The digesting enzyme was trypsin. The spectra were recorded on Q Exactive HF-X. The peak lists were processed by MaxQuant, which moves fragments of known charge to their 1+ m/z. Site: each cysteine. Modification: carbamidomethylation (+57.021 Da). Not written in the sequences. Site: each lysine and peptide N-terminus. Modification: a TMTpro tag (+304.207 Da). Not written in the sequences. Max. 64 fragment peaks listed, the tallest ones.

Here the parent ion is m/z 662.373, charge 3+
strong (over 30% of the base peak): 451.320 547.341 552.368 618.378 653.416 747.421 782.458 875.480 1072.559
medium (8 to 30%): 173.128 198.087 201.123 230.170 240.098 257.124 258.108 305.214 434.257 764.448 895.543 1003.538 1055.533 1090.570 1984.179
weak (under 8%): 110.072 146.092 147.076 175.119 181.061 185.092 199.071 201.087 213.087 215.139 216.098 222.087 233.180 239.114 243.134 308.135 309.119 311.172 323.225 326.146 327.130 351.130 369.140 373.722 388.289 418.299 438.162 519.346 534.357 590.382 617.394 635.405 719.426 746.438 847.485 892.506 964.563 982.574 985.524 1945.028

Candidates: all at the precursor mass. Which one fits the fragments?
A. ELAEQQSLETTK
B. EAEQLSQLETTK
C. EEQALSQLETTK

Candidate A, ELAEQQSLETTK. The counts of b and y ions that match are 13 for A, 8 for B and 8 for C.

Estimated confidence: 99%
Peak annotations: {"b3": 618.378, "b4": 747.421, "y1": 451.320, "y3": 653.416, "y2": 552.368, "b2": 547.341, "b5": 875.480, "b7-H2O": 1072.559, "y4": 782.458, "b1": 434.257, "y4-H2O": 764.448, "EQ-H2O internal": 240.098, "b7": 1090.570, "b6": 1003.538, "QS-H2O internal": 198.087, "SL-CO internal": 173.128, "intact tag": 305.214, "QQ internal": 257.124, "EQ internal": 258.108, "y5": 895.543, "SL internal": 201.123, "y6": 982.574, "AE internal": 201.087, "a4": 719.426, "LE internal": 243.134, "a5": 847.485, "QS internal": 216.098, "a3": 590.382, "LE-CO internal": 215.139, "y3-H2O": 635.405, "y6-H2O": 964.563, "a2": 519.346, "y2-H2O": 534.357, "b6-H2O": 985.524}